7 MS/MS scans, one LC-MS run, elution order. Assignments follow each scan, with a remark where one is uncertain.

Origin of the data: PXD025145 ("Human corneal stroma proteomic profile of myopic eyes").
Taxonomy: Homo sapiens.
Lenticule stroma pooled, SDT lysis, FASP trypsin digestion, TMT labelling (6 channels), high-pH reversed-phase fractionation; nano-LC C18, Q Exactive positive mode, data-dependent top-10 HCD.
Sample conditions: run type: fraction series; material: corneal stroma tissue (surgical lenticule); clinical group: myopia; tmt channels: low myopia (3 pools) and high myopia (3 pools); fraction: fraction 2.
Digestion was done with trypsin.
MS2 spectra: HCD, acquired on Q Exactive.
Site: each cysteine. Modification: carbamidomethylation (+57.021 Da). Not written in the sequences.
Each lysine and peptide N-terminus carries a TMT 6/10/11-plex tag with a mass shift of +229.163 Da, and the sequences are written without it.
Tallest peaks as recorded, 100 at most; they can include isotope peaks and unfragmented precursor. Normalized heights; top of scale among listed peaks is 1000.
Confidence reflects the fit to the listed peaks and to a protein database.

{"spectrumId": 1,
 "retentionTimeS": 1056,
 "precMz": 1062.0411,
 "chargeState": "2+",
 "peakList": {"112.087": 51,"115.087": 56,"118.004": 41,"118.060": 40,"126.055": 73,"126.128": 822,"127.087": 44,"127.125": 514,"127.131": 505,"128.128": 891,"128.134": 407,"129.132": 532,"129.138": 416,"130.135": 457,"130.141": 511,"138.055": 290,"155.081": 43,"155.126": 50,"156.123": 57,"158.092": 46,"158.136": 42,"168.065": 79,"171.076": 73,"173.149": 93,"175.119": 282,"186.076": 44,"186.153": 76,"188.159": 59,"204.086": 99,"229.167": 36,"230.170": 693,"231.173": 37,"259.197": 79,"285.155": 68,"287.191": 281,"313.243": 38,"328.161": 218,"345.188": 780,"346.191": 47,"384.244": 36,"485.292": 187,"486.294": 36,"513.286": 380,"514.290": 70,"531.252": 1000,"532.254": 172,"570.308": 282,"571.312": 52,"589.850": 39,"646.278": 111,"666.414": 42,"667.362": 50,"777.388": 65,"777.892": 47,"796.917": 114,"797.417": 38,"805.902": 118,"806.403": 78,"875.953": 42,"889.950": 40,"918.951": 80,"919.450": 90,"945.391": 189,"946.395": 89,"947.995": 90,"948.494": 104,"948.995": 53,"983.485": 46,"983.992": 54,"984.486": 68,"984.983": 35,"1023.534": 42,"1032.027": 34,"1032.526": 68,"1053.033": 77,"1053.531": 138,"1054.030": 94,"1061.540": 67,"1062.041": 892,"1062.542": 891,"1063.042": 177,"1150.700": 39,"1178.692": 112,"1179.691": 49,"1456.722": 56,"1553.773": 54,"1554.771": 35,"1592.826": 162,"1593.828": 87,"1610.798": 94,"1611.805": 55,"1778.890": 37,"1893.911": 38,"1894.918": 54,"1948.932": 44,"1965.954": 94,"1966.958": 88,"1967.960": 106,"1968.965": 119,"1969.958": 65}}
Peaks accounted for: 112.09 imm R-NH3, 126.13 reporter ion, 127.09 internal GP-CO, 127.13 reporter ion, 127.13 reporter ion, 128.13 reporter ion, 128.13 reporter ion, 129.13 reporter ion, 129.14 reporter ion, 130.14 reporter ion, 130.14 reporter ion, 155.08 internal GP, 158.09 y1-NH3, 171.08 internal P(ox)G, 175.12 y1, 230.17 intact tag, 231.17 intact tag iso1, 259.20 a1, 287.19 b1, 328.16 y3-NH3, 345.19 y3, 346.19 y3 iso1, 384.24 b2, 485.29 a3, 486.29 a3 iso1, 513.29 b3, 514.29 b3 iso1, 531.25 y5, 532.25 y5 iso1, 570.31 b4, 571.31 b4 iso1, 589.85 b8++, 646.28 y6, 667.36 b5, 777.39 y13++, 777.89 y13++ iso1, 796.92 b12++, 797.42 b12++ iso1, 805.90 y14++, 806.40 y14++ iso1, 889.95 b14++, 918.95 y16++, 919.45 y16++ iso1, 945.39 y9, 946.40 y9 iso1, 1053.03 parent-H2O++, 1053.53 parent-NH3++, 1054.03 parent-NH3++ iso1, 1062.04 parent++, 1062.54 parent++ iso1, 1063.04 parent++ iso2, 1150.70 a8, 1178.69 b8, 1179.69 b8 iso1, 1456.72 y12, 1553.77 y13, 1554.77 y13 iso1, 1592.83 b12, 1593.83 b12 iso1, 1610.80 y14, 1611.81 y14 iso1, 1778.89 b14
ID: GPEGPPGKP(ox)GEDGEP(ox)GR
Certainty: 70%
Could also be: something unlisted (confidence 30%)

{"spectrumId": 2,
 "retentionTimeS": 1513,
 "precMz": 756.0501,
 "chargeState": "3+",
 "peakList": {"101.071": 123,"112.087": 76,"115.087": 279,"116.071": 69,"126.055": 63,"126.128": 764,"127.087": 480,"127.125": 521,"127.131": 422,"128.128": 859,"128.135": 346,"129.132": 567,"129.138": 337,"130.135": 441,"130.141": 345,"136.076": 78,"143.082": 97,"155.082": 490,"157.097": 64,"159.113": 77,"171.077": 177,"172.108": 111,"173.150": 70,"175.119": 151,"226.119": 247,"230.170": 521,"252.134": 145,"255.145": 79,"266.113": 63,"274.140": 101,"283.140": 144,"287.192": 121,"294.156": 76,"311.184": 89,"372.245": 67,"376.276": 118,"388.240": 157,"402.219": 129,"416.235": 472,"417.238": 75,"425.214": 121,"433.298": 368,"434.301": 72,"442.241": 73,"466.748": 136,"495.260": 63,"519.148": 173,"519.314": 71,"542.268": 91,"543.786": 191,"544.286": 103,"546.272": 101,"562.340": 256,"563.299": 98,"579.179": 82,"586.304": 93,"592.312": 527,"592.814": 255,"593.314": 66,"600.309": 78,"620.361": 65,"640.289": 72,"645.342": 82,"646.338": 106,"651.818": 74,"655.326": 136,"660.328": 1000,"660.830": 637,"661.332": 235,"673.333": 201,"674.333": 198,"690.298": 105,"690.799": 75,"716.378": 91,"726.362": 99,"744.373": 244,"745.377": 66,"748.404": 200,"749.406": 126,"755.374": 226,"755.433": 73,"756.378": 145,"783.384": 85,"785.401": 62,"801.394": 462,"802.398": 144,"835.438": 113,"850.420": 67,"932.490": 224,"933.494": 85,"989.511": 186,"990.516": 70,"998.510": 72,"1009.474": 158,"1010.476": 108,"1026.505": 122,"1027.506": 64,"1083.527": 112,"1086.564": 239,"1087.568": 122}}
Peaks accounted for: 101.07 imm Q, 126.13 reporter ion, 127.09 internal GP-CO, 127.13 reporter ion, 127.13 reporter ion, 128.13 reporter ion, 128.14 reporter ion, 129.13 reporter ion, 129.14 reporter ion, 130.14 reporter ion, 130.14 reporter ion, 143.08 internal P(ox)G-CO, 155.08 internal GP, 171.08 internal P(ox)G, 226.12 internal PQ, 230.17 intact tag, 252.13 internal GPP, 283.14 internal GPQ, 287.19 b1, 376.28 y1, 388.24 a2, 416.24 b2, 417.24 b2 iso1, 433.30 y2, 434.30 y2 iso1, 466.75 y7++, 495.26 y8++, 543.79 y9++, 544.29 y9++ iso1, 562.34 y3, 586.30 b4, 592.31 y10++, 592.81 y10++ iso1, 593.31 y10++ iso2, 645.34 a5, 655.33 b5-H2O, 673.33 b5, 716.38 a6, 726.36 b6-H2O, 744.37 b6, 745.38 b6 iso1, 748.40 y5, 749.41 y5 iso1, 783.38 b7-H2O, 801.39 b7, 802.40 b7 iso1, 835.44 y6, 932.49 y7, 933.49 y7 iso1, 989.51 y8, 990.52 y8 iso1, 998.51 a9, 1009.47 b9-NH3, 1010.48 b9-NH3 iso1, 1026.51 b9, 1027.51 b9 iso1, 1083.53 b10, 1086.56 y9, 1087.57 y9 iso1
ID: GEP(ox)GSAGPQGPPGPSGEEGK
Certainty: 75%
Could also be: something unlisted (confidence 25%)

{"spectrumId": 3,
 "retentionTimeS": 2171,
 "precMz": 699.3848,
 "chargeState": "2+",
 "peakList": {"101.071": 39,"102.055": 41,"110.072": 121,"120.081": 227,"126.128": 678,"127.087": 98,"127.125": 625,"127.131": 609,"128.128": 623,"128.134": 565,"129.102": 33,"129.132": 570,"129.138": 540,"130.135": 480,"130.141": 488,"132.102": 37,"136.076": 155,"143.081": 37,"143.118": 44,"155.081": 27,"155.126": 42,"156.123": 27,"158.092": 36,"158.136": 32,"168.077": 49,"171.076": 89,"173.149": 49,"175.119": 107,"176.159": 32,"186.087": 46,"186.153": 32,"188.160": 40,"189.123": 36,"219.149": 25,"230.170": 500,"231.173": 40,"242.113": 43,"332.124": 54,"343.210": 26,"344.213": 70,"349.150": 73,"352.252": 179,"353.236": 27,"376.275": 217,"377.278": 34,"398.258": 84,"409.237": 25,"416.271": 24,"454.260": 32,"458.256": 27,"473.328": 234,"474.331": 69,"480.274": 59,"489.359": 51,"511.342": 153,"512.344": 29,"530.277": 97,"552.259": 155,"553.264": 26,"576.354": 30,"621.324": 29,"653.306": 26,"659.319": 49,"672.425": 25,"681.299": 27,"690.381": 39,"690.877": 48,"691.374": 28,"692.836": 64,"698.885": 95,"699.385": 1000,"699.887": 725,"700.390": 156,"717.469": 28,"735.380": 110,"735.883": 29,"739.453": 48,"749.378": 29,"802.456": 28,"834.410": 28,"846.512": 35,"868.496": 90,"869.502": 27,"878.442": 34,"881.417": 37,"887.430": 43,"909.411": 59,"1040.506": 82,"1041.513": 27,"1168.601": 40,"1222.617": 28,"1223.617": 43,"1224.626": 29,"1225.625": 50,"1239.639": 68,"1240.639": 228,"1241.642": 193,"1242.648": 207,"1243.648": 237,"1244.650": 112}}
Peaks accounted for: 102.06 imm E, 126.13 reporter ion, 127.13 reporter ion, 127.13 reporter ion, 128.13 reporter ion, 128.13 reporter ion, 129.13 reporter ion, 129.14 reporter ion, 130.14 reporter ion, 130.14 reporter ion, 230.17 intact tag, 231.17 intact tag iso1, 344.21 b1, 376.28 y1, 377.28 y1 iso1, 489.36 y2, 530.28 b3, 659.32 b4, 690.38 parent-H2O++, 690.88 parent-NH3++, 691.37 parent-NH3++ iso1, 699.39 parent++, 699.89 parent++ iso1, 700.39 parent++ iso2, 739.45 y4, 868.50 y5, 869.50 y5 iso1, 881.42 a6, 909.41 b6
ID: NADEVELK with a sodium ion in place of a proton (+21.982 Da); the site is not settled
Certainty: 40%
Could also be: something unlisted (confidence 60%)

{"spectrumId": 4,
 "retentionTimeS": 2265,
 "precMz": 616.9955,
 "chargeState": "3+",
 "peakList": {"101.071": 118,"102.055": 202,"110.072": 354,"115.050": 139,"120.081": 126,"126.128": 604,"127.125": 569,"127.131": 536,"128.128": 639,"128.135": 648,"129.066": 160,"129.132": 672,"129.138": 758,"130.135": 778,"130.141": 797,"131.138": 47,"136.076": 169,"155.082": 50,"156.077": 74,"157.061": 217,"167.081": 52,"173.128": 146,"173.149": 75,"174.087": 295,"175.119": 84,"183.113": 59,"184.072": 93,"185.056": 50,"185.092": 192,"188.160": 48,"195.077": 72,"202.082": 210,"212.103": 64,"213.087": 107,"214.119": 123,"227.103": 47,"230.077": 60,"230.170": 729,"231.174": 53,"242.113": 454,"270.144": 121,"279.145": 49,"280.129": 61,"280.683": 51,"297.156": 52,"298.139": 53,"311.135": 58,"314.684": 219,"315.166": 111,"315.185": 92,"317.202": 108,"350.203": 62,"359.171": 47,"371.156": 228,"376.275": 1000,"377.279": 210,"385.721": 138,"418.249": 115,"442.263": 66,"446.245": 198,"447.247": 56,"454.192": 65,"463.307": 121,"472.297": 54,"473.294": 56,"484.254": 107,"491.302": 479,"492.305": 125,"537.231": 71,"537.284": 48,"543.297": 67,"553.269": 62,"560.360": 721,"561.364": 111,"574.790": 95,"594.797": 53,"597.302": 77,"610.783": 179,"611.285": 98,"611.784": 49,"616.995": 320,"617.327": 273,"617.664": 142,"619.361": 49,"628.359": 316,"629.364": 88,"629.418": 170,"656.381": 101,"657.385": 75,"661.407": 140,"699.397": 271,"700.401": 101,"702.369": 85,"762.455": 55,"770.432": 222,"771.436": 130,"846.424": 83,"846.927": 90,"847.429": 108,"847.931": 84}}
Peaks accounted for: 102.06 imm E, 126.13 reporter ion, 127.13 reporter ion, 127.13 reporter ion, 128.13 reporter ion, 128.14 reporter ion, 129.13 reporter ion, 129.14 reporter ion, 130.14 reporter ion, 130.14 reporter ion, 131.14 reporter ion, 230.17 intact tag, 231.17 intact tag iso1, 317.20 b1, 376.28 y1, 377.28 y1 iso1, 418.25 a2, 446.25 b2, 447.25 b2 iso1, 484.25 y7++, 543.30 b3, 597.30 y9++, 617.00 parent+++, 617.33 parent+++ iso1, 617.66 parent+++ iso2, 629.42 y4, 656.38 b4, 657.39 b4 iso1, 702.37 y11++
ID: SEPIPESNDGPVK plus a sodium ion in place of a proton (+21.982 Da), site not determined
Certainty: 90%
Could also be: none in contention
Protein: Protein disulfide-isomerase A3 (PDIA3, P30101); Protein's organism: Homo sapiens

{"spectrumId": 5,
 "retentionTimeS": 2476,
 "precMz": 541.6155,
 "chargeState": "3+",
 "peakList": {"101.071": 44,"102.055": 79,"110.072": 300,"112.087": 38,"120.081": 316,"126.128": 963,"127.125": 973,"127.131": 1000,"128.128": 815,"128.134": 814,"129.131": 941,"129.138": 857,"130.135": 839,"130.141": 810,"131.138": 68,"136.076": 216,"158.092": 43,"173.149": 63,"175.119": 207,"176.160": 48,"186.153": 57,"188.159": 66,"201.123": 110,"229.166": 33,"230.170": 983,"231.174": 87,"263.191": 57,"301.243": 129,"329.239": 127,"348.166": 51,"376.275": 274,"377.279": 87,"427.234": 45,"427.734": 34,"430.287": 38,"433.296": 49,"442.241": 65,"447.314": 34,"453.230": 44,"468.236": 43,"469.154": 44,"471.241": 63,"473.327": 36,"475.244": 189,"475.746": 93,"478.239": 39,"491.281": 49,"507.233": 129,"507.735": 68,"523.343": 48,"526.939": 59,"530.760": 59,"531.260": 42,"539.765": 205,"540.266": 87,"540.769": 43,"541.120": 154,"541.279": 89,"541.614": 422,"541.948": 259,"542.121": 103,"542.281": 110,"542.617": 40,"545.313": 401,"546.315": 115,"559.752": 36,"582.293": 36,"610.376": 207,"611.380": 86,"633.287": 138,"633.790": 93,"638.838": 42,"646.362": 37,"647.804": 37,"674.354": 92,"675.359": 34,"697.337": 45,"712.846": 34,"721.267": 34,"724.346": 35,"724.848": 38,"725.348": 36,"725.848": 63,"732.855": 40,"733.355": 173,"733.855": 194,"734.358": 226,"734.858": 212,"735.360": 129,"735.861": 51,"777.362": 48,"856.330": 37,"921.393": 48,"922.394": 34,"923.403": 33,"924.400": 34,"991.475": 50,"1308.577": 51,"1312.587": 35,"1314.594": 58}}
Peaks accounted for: 102.06 imm E, 120.08 imm F, 126.13 reporter ion, 127.13 reporter ion, 127.13 reporter ion, 128.13 reporter ion, 128.13 reporter ion, 129.13 reporter ion, 129.14 reporter ion, 130.14 reporter ion, 130.14 reporter ion, 131.14 reporter ion, 230.17 intact tag, 231.17 intact tag iso1, 301.24 a1, 329.24 b1, 376.28 y1, 377.28 y1 iso1, 430.29 b2, 469.15 internal ETTD(na), 475.24 y6++, 475.75 y6++ iso1, 523.34 y2, 530.76 y7-H2O++, 531.26 y7-H2O++ iso1, 539.77 y7++, 540.27 y7++ iso1, 540.77 y7++ iso2, 541.61 parent+++, 541.95 parent+++ iso1, 542.28 parent+++ iso2, 542.62 parent+++ iso3, 545.31 b3, 546.32 b3 iso1, 610.38 y3, 611.38 y3 iso1, 646.36 a4, 647.80 y9++, 674.35 b4, 675.36 b4 iso1
ID: VTDETTDSFK + a sodium ion in place of a proton (+21.982 Da) (site open)
Certainty: 90%
Could also be: none in contention
Protein: Collagen alpha-1(XII) chain (COL12A1, Q99715); Protein's organism: Homo sapiens

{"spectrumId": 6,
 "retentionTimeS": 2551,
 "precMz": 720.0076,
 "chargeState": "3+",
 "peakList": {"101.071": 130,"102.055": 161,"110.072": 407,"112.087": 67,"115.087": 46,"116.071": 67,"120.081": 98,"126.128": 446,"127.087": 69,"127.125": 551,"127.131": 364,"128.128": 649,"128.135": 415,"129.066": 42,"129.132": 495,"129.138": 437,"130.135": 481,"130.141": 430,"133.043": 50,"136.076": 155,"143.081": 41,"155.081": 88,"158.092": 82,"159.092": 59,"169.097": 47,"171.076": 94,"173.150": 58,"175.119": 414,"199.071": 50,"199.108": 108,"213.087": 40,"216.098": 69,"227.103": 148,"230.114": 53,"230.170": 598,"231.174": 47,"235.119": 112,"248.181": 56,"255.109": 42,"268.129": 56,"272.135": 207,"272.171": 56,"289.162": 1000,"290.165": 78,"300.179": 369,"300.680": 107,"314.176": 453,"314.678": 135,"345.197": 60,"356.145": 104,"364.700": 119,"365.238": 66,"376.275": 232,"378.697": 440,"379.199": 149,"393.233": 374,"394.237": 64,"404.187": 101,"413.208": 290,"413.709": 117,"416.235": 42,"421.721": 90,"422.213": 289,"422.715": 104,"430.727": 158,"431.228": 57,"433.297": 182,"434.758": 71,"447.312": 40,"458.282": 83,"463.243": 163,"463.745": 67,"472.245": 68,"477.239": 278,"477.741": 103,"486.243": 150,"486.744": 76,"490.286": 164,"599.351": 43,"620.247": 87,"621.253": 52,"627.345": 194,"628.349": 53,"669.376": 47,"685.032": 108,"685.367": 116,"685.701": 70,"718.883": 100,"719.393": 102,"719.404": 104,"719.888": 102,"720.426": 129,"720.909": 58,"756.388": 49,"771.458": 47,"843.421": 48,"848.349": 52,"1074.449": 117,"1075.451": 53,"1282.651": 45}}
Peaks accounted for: 101.07 imm Q, 102.06 imm E, 110.07 imm H, 112.09 imm R-NH3, 126.13 reporter ion, 127.13 reporter ion, 127.13 reporter ion, 128.13 reporter ion, 128.14 reporter ion, 129.13 reporter ion, 129.14 reporter ion, 130.14 reporter ion, 130.14 reporter ion, 136.08 imm Y, 158.09 y1-NH3, 159.09 imm W, 175.12 y1, 199.11 internal PE-CO, 216.10 internal SQ, 227.10 internal PE, 230.17 intact tag, 231.17 intact tag iso1, 235.12 internal PH, 272.14 y2-NH3, 289.16 y2, 290.17 y2 iso1, 314.18 b3++, 314.68 b3++ iso1, 356.15 internal PEE, 365.24 a1, 378.70 b4++, 379.20 b4++ iso1, 393.23 b1, 394.24 b1 iso1, 404.19 y3, 413.21 b5-H2O++, 413.71 b5-H2O++ iso1, 422.21 b5++, 422.72 b5++ iso1, 477.24 b6-H2O++, 477.74 b6-H2O++ iso1, 486.24 b6++, 486.74 b6++ iso1, 490.29 b2, 599.35 a3, 627.35 b3, 628.35 b3 iso1, 756.39 b4, 843.42 b5, 848.35 y6, 1074.45 y8, 1075.45 y8 iso1
ID: YPHESQLPEEWEN(deam)NR
Certainty: 95%
Could also be: none in contention
Protein: Inactive carboxypeptidase-like protein X2 (CPXM2, Q8N436); Protein's organism: Homo sapiens; Order taken from the database: P8-E9, E10-E12

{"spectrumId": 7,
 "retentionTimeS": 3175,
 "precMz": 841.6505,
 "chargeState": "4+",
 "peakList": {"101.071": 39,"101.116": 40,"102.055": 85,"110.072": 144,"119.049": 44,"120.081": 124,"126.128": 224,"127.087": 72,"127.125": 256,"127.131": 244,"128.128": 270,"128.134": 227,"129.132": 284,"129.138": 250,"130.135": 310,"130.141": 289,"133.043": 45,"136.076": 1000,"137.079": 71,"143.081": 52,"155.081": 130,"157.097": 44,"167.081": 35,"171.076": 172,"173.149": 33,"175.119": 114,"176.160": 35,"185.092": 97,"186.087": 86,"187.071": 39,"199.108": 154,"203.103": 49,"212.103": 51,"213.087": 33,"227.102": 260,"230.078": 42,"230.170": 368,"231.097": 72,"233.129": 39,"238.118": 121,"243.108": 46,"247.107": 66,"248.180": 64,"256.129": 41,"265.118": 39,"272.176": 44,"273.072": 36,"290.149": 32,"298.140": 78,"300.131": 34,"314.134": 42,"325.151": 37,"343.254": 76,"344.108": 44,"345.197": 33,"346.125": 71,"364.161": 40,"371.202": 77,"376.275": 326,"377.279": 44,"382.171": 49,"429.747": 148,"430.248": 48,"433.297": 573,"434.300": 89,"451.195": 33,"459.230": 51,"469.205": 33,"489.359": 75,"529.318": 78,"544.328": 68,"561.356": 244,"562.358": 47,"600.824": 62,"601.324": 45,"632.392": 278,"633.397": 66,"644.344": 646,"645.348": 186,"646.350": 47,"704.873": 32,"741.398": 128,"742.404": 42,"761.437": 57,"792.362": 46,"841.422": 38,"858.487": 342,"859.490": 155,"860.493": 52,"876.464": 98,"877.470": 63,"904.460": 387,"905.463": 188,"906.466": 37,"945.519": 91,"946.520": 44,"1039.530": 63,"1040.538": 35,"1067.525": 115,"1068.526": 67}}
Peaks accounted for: 101.07 imm Q, 102.06 imm E, 126.13 reporter ion, 127.09 internal GP-CO, 127.13 reporter ion, 127.13 reporter ion, 128.13 reporter ion, 128.13 reporter ion, 129.13 reporter ion, 129.14 reporter ion, 130.14 reporter ion, 130.14 reporter ion, 136.08 imm Y, 137.08 imm Y iso1, 155.08 internal GP, 157.10 internal SP-CO, 167.08 internal SP-H2O, 185.09 internal SP, 186.09 internal GQ, 187.07 internal GE, 199.11 internal PE-CO, 203.10 internal TE-CO, 212.10 internal GPG, 213.09 internal DP, 227.10 internal PE, 230.08 internal N(deam)GG, 230.17 intact tag, 231.10 internal TE, 238.12 internal PGT-H2O, 243.11 internal GGQ, 247.11 internal YT-H2O, 256.13 internal PGT, 265.12 internal YT, 298.14 internal PEA, 300.13 internal GGGQ, 314.13 internal SPE, 343.25 b1, 346.13 internal TEN(deam), 376.28 y1, 377.28 y1 iso1, 429.75 y6++, 430.25 y6++ iso1, 433.30 y2, 434.30 y2 iso1, 529.32 b3, 544.33 y3-NH3, 561.36 y3, 562.36 y3 iso1, 600.82 y10++, 601.32 y10++ iso1, 632.39 y4, 633.40 y4 iso1, 644.34 b4, 645.35 b4 iso1, 646.35 b4 iso2, 741.40 b5, 742.40 b5 iso1, 761.44 y5, 858.49 y6, 859.49 y6 iso1, 860.49 y6 iso2, 876.46 a6, 877.47 a6 iso1, 904.46 b6, 905.46 b6 iso1, 906.47 b6 iso2, 945.52 y7, 946.52 y7 iso1, 1039.53 a7, 1040.54 a7 iso1, 1067.53 b7, 1068.53 b7 iso1
ID: LGEDPYYTEN(deam)GGGQGYSSGPGTSPEAQGK as its M+1 isotope
Certainty: 85%
Could also be: something unlisted (confidence 15%)
Protein: Hematopoietic progenitor cell antigen CD34 (CD34, P28906); Protein's organism: Homo sapiens; Order taken from the database: G2-E3, T8-G19, P20-T22